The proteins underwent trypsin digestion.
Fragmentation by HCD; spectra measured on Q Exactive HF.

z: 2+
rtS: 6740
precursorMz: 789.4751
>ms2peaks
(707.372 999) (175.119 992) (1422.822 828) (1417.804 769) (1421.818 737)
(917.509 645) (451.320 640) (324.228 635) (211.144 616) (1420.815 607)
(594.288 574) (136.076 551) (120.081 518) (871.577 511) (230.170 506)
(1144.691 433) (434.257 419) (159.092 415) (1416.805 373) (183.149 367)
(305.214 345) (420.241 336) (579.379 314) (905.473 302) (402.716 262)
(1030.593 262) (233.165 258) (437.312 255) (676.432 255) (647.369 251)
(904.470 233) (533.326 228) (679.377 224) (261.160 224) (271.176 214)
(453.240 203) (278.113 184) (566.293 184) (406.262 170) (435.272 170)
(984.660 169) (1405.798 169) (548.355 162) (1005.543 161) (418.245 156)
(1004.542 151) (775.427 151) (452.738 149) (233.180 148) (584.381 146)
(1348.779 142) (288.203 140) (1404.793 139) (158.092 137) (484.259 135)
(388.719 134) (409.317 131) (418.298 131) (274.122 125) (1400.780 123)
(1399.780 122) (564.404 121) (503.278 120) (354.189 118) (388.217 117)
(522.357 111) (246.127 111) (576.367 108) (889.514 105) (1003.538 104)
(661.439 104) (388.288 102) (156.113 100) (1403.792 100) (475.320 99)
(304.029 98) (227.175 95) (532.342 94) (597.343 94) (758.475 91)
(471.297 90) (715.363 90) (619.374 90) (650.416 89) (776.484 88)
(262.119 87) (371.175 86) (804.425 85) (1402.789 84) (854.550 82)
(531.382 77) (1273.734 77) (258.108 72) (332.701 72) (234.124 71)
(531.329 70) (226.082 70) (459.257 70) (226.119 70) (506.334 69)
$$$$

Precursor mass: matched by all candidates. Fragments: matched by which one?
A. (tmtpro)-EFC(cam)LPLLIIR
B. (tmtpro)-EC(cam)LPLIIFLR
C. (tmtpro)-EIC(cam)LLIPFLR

Final answer: B, (tmtpro)-EC(cam)LPLIIFLR. Ion types: b and y; matched: 4 for A, 14 for B and 7 for C.

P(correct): 99%
Interpreted peaks: {"175.12": "y1", "288.20": "y2", "435.27": "y3", "548.36": "y4", "661.44": "y5", "871.58": "y7", "984.66": "y8", "1144.69": "y9", "434.26": "b1", "594.29": "b2", "707.37": "b3", "804.43": "b4", "917.51": "b5", "1030.59": "b6", "158.09": "y1-17", "271.18": "y2-17", "418.25": "y3-17", "531.33": "y4-17", "854.55": "y7-17", "406.26": "a1", "566.29": "a2", "679.38": "a3", "889.51": "a5", "324.23": "int(LPL)", "371.18": "int(C(cam)LP)", "437.31": "int(LPLI)", "484.26": "int(C(cam)LPL)", "584.38": "int(PLIIF)", "120.08": "immonium F", "305.21": "whole tag"}